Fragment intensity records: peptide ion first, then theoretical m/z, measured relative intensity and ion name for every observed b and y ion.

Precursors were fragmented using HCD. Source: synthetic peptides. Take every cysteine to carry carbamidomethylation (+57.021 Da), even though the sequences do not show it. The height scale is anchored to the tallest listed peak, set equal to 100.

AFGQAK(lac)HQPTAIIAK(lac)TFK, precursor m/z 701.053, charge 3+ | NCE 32
147.113[35%] [y1]
219.113[82%] [b2]
276.134[14%] [b3]
294.181[25%] [y2]
298.176[13%] [y4++]
338.177[33%] [b6++]
395.229[56%] [y3]
404.193[5%] [b4]
470.735[16%] [b8++]
482.297[8%] [y8++]
519.262[4%] [b9++]
569.786[32%] [b10++]
581.348[24%] [y10++]
595.345[46%] [y4]
661.846[10%] [b12++]
666.382[61%] [y5]
675.346[16%] [b6]
713.906[32%] [y12++]
779.466[100%] [y6]
812.405[3%] [b7]
849.483[22%] [y14++]
892.550[25%] [y7]
904.489[11%] [b16++]
940.464[7%] [b8]
942.023[74%] [y16++]
963.587[79%] [y8]
1064.635[6%] [y9]
1161.688[47%] [y10]
1209.601[3%] [b11]
1289.746[16%] [y11]
1322.685[3%] [b12]
1426.805[2%] [y12]

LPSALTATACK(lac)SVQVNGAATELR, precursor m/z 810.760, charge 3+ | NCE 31
175.119[80%] [y1]
211.144[2%] [b2]
288.203[18%] [y2]
295.169[19%] [y5++]
298.176[21%] [b3]
369.213[33%] [b4]
417.246[9%] [y3]
482.297[16%] [b5]
518.293[12%] [y4]
529.783[9%] [y10++]
579.317[3%] [y11++]
583.345[10%] [b6]
589.330[41%] [y5]
660.367[13%] [y6]
717.389[41%] [y7]
755.430[10%] [b8]
826.467[9%] [b9]
831.432[100%] [y8]
838.425[65%] [y15++]
885.956[1%] [b17++]
921.475[1%] [b18++]
924.468[6%] [y17++]
930.500[84%] [y9]
1058.559[71%] [y10]
1072.039[1%] [b21++]
1157.627[16%] [y11]
1244.659[19%] [y12]
1444.775[1%] [y13]

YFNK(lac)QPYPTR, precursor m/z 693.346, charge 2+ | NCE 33
175.119[8%] [y1]
276.167[2%] [y2]
311.139[11%] [b2]
373.219[24%] [y3]
425.182[6%] [b3]
481.259[1%] [y7++]
536.283[5%] [y4]
606.290[1%] [b9++]
625.298[9%] [b4]
633.336[100%] [y5]
753.357[1%] [b5]
761.394[24%] [y6]
850.409[1%] [b6]
961.510[21%] [y7]
1075.553[40%] [y8]
1222.621[5%] [y9]

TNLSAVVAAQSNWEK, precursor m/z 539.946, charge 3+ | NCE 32
147.113[100%] [y1]
216.098[18%] [b2]
276.155[5%] [y2]
329.182[4%] [b3]
396.188[4%] [y6++]
431.706[2%] [y7++]
462.235[10%] [y3]
467.225[7%] [y8++]
487.251[9%] [b5]
576.278[7%] [y4]
586.320[23%] [b6]
663.310[23%] [y5]
685.388[6%] [b7]
756.425[6%] [b8]
791.368[15%] [y6]
862.405[26%] [y7]
933.442[21%] [y8]
1032.511[2%] [y9]

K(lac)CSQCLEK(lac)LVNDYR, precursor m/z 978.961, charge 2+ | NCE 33
175.119[100%] [y1]
338.182[36%] [y2]
453.209[59%] [y3]
979.521[94%] [y7]

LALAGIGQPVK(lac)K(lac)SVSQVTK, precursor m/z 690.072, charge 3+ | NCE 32
147.113[56%] [y1]
248.160[21%] [y2]
298.213[16%] [b3]
347.229[21%] [y3]
369.250[22%] [b4]
426.271[25%] [b5]
475.287[11%] [y4]
539.355[9%] [b6]
560.840[3%] [b11++]
562.320[46%] [y5]
574.830[17%] [y9++]
661.388[22%] [y6]
672.890[26%] [y11++]
724.435[16%] [b8]
736.920[6%] [y12++]
748.420[100%] [y7]
821.488[4%] [b9]
861.493[1%] [b16++]
920.556[10%] [b10]
948.536[58%] [y8]
1148.652[42%] [y9]
1344.773[8%] [y11]
1506.889[4%] [b14]

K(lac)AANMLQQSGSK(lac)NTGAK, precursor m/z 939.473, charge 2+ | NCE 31
147.113[15%] [y1]
218.150[12%] [y2]
272.160[65%] [b2]
275.171[35%] [y3]
343.198[100%] [b3]
376.219[33%] [y4]
457.241[35%] [b4]
461.235[2%] [y9++]
490.262[39%] [y5]
588.281[58%] [b5]
589.294[14%] [y11++]
690.378[17%] [y6]
701.365[18%] [b6]
768.378[3%] [y14++]
777.410[14%] [y7]
802.391[4%] [b14++]
829.424[15%] [b7]
834.432[68%] [y8]
839.415[1%] [y16++]
921.464[92%] [y9]
957.482[4%] [b8]
1044.514[1%] [b9]
1049.522[48%] [y10]
1101.536[2%] [b10]
1177.581[58%] [y11]
1188.568[5%] [b11]
1290.665[70%] [y12]
1421.705[19%] [y13]
1502.727[3%] [b13]
1535.748[24%] [y14]
1603.774[1%] [b14]
1606.785[12%] [y15]
1660.796[1%] [b15]
1677.823[4%] [y16]
1731.833[1%] [b16]

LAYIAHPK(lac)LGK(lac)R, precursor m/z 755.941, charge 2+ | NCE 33
175.119[24%] [y1]
185.128[9%] [b2]
348.192[29%] [b3]
421.758[7%] [y6++]
432.257[4%] [y3]
461.276[6%] [b4]
490.288[10%] [y7++]
525.806[5%] [y8++]
532.313[7%] [b5]
545.341[3%] [y4]
582.348[8%] [y9++]
663.880[15%] [y10++]
669.372[10%] [b6]
699.399[4%] [y11++]
842.509[100%] [y6]
979.568[38%] [y7]
1050.605[38%] [y8]
1163.690[11%] [y9]
1326.753[6%] [y10]

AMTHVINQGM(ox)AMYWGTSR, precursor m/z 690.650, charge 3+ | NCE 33
175.119[18%] [y1]
203.085[7%] [b2]
363.199[5%] [y3]
385.185[3%] [y6++]
420.220[59%] [y4]
441.191[14%] [b4]
448.226[17%] [b8++]
476.737[25%] [b9++]
540.260[25%] [b5]
550.255[15%] [b10++]
585.773[4%] [b11++]
606.299[69%] [y5]
653.344[19%] [b6]
767.387[11%] [b7]
769.363[100%] [y6]
895.445[10%] [b8]
900.403[55%] [y7]
952.467[25%] [b9]
971.440[54%] [y8]
1099.502[9%] [b10]
1170.539[9%] [b11]

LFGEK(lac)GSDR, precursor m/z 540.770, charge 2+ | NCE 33
175.119[21%] [y1]
261.160[9%] [b2]
290.146[2%] [y2]
317.661[3%] [y5++]
318.181[3%] [b3]
377.178[2%] [y3]
382.183[2%] [y6++]
410.693[2%] [y7++]
434.199[22%] [y4]
447.224[1%] [b4]
484.228[11%] [y8++]
634.315[26%] [y5]
763.358[8%] [y6]
820.380[100%] [y7]
967.448[23%] [y8]

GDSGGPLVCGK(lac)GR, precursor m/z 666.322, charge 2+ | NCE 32
173.056[19%] [b2]
175.119[37%] [y1]
232.140[31%] [y2]
260.088[7%] [b3]
317.109[6%] [b4]
374.131[23%] [b5]
432.257[27%] [y3]
471.183[2%] [b6]
489.278[84%] [y4]
508.271[100%] [y9++]
536.782[9%] [y10++]
584.267[12%] [b7]
637.812[12%] [y12++]
683.336[19%] [b8]
748.377[2%] [y6]
843.367[1%] [b9]
900.388[5%] [b10]
1015.535[66%] [y9]
1072.557[23%] [y10]
1100.504[1%] [b11]
1157.526[1%] [b12]

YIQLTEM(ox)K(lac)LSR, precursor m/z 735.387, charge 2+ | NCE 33
175.119[55%] [y1]
262.151[38%] [y2]
277.155[63%] [b2]
375.235[25%] [y3]
405.213[80%] [b3]
518.297[7%] [b4]
575.351[15%] [y4]
722.387[38%] [y5]
851.429[37%] [y6]
952.477[100%] [y7]
1065.561[76%] [y8]
1193.620[67%] [y9]

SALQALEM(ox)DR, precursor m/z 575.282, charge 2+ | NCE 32
159.076[51%] [b2]
175.119[58%] [y1]
272.160[24%] [b3]
290.146[3%] [y2]
400.219[6%] [b4]
437.181[16%] [y3]
439.705[8%] [y7++]
471.256[12%] [b5]
496.247[9%] [y8++]
566.224[53%] [y4]
584.340[1%] [b6]
679.308[40%] [y5]
750.345[100%] [y6]
878.404[37%] [y7]
991.488[4%] [y8]

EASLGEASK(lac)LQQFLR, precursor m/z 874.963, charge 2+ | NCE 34
175.119[38%] [y1]
201.087[21%] [b2]
288.119[30%] [b3]
288.203[20%] [y2]
401.203[3%] [b4]
435.271[22%] [y3]
458.225[5%] [b5]
546.314[2%] [y8++]
563.330[25%] [y4]
587.267[3%] [b6]
691.389[42%] [y5]
804.473[47%] [y6]
1004.589[28%] [y7]
1091.621[80%] [y8]
1162.658[76%] [y9]
1291.700[31%] [y10]
1348.722[100%] [y11]
1461.806[9%] [y12]
1548.838[5%] [y13]